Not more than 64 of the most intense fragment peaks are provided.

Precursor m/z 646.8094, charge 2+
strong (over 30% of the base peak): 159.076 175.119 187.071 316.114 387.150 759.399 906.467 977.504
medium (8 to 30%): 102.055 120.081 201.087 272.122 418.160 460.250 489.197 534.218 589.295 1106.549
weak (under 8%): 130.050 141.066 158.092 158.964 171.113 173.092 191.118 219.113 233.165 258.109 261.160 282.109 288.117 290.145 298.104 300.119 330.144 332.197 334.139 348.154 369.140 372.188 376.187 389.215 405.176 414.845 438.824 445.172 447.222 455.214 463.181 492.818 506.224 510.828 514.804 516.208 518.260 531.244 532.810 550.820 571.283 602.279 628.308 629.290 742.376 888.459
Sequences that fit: {"DAEAFLGEAVDR": 0.99}
Modified residues: none
Elemental formula: C55H85N15O21
Precursor mass error: -0.2 ppm
Matched intensity: 88%
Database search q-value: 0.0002
Organism: Nitrososphaera viennensis
Precursor neutral mass: 1291.604 Da
Order not fixed by the main ion series: D1-A2, L6-G7
Fragment ions: {"175.119": "y_1", "290.145": "y_2", "389.215": "y_3", "460.250": "y_4", "589.295": "y_5", "759.399": "y_7", "906.467": "y_8", "977.504": "y_9", "1106.549": "y_10", "187.071": "b_2", "316.114": "b_3", "387.150": "b_4", "534.218": "b_5", "158.092": "y_1-NH3", "372.188": "y_3-NH3", "571.283": "y_5-H2O", "628.308": "y_6-H2O", "742.376": "y_7-NH3", "888.459": "y_8-H2O", "298.104": "b_3-H2O", "369.140": "b_4-H2O", "516.208": "b_5-H2O", "629.290": "b_6-H2O", "159.076": "a_2", "288.117": "a_3", "506.224": "a_5", "171.113": "internal LG", "173.092": "internal AE-CO", "191.118": "internal AF-CO", "201.087": "internal AE", "219.113": "internal AF", "233.165": "internal FL-CO", "258.109": "internal GEA", "261.160": "internal FL", "272.122": "internal AEA", "330.144": "internal EAF-H2O", "332.197": "internal AFL", "348.154": "internal EAF", "447.222": "internal FLGE", "102.055": "Imm-E", "120.081": "Imm-F"}

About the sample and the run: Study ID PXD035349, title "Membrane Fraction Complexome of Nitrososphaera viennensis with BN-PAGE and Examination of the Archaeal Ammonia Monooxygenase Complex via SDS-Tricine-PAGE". The sample was obtained from Nitrososphaera viennensis EN76. The sample: strain: EN76; material: membrane fraction; medium: freshwater medium with ammonium chloride and pyruvate; setting: continuous bioreactor culture; extract: n-dodecyl-beta-D-maltoside solubilised membrane proteins, gel bands. The peptides come from proteins digested with trypsin. MS/MS acquired on Q Exactive HF. Peaks come from MaxQuant's processed lists, in which most multiply charged fragments are given as 1+.